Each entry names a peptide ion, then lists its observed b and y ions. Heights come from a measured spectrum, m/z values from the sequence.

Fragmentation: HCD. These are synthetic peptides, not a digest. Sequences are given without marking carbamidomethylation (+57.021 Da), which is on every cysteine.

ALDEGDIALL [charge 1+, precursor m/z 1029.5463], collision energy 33
132.10 : 1 = y1+
185.13 : 37 = b2+
245.19 : 7 = y2+
300.16 : 60 = b3+
316.22 : 1 = y3+
429.20 : 21 = b4+
429.31 : 1 = y4+
486.22 : 28 = b5+
601.25 : 100 = b6+
714.33 : 24 = b7+
785.37 : 18 = b8+
898.45 : 1 = b9+

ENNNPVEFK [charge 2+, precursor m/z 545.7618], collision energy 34
147.11 : 27 = y1+
244.09 : 10 = b2+
294.18 : 56 = y2+
310.18 : 6 = y5++
358.14 : 2 = b3+
423.22 : 29 = y3+
424.22 : 3 = y7++
472.18 : 1 = b4+
522.29 : 15 = y4+
619.34 : 100 = y5+
733.39 : 13 = y6+
847.43 : 12 = y7+
961.47 : 2 = y8+

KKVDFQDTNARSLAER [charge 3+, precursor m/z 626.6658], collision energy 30
129.10 : 29 = b2++
175.12 : 10 = y1+
257.20 : 10 = b2+
356.27 : 6 = b3+
375.20 : 1 = y3+
401.73 : 1 = y7++
471.29 : 5 = b4+
488.28 : 1 = y4+
509.28 : 30 = y9++
566.79 : 5 = y10++
575.31 : 2 = y5+
630.82 : 9 = y11++
695.86 : 1 = b12++
704.35 : 38 = y12++
761.87 : 46 = y13++
787.92 : 2 = b14++
811.40 : 100 = y14++
852.44 : 4 = b15++
861.45 : 6 = b7+
875.45 : 36 = y15++

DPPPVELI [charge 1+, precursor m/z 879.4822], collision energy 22
213.09 : 2 = b2+
310.14 : 6 = b3+
506.26 : 11 = b5+
570.35 : 3 = y5+
635.30 : 32 = b6+
667.40 : 100 = y6+
748.39 : 44 = b7+
764.46 : 10 = y7+

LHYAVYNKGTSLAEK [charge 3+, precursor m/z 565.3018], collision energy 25
147.11 : 12 = y1+
251.15 : 45 = b2+
347.19 : 3 = y3+
414.21 : 11 = b3+
417.24 : 4 = y8++
485.25 : 3 = b4+
495.26 : 5 = b8++
555.79 : 20 = y10++
584.32 : 11 = b5+
605.33 : 9 = y11++
640.85 : 18 = y12++
705.38 : 21 = y7+
722.38 : 100 = y13++
747.38 : 8 = b6+
774.40 : 7 = b14++
790.91 : 5 = y14++
861.43 : 5 = b7+

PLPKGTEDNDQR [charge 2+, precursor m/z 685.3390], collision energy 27
211.14 : 6 = b2+
303.18 : 16 = y2+
436.29 : 3 = b4+
531.74 : 4 = y9++
580.27 : 100 = y10++
636.81 : 7 = y11++
838.43 : 3 = b8+
877.36 : 4 = y7+
934.39 : 14 = y8+
1067.50 : 5 = b10+
1159.53 : 16 = y10+

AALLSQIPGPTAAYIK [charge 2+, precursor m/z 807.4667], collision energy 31
143.08 : 2 = b2+
147.11 : 2 = y1+
256.17 : 21 = b3+
260.20 : 1 = y2+
369.25 : 8 = b4+
423.26 : 2 = y3+
456.28 : 3 = b5+
459.26 : 1 = y9++
494.30 : 2 = y4+
565.33 : 1 = y5+
584.34 : 12 = b6+
697.42 : 8 = b7+
763.43 : 3 = y7+
820.46 : 5 = y8+
917.51 : 100 = y9+
1030.59 : 11 = y10+
1158.65 : 2 = y11+
1245.68 : 11 = y12+
1358.77 : 1 = y13+